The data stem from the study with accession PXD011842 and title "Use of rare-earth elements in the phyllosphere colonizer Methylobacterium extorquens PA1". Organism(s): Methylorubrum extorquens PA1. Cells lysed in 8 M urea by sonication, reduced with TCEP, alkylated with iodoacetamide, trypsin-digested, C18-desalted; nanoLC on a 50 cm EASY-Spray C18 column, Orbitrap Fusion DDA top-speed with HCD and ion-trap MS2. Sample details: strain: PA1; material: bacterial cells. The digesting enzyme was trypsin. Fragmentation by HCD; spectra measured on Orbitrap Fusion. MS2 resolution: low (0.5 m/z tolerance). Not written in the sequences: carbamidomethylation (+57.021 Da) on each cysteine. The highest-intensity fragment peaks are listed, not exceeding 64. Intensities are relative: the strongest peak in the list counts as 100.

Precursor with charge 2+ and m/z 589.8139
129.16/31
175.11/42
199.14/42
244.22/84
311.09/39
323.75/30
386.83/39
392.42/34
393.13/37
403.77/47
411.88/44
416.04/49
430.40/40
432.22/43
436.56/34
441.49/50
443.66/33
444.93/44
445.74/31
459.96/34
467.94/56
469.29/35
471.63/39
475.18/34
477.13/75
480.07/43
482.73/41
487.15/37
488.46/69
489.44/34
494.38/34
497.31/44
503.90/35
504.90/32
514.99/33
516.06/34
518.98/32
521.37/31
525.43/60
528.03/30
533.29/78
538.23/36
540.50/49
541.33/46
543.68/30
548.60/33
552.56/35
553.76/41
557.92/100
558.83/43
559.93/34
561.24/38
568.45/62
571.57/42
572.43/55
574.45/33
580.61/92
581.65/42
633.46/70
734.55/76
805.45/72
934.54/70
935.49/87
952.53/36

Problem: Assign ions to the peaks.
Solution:
m/z 175.11: y1
m/z 199.14: a2
m/z 528.03: b5-H2O
m/z 633.46: y6
m/z 734.55: y7
m/z 805.45: y8 or b8
m/z 952.53: y9

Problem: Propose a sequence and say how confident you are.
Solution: LLM(+15.99)ATGSDKAR
Chance of being right: 98%
Competing matches: none

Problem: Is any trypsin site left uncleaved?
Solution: 1, C-terminal to K9.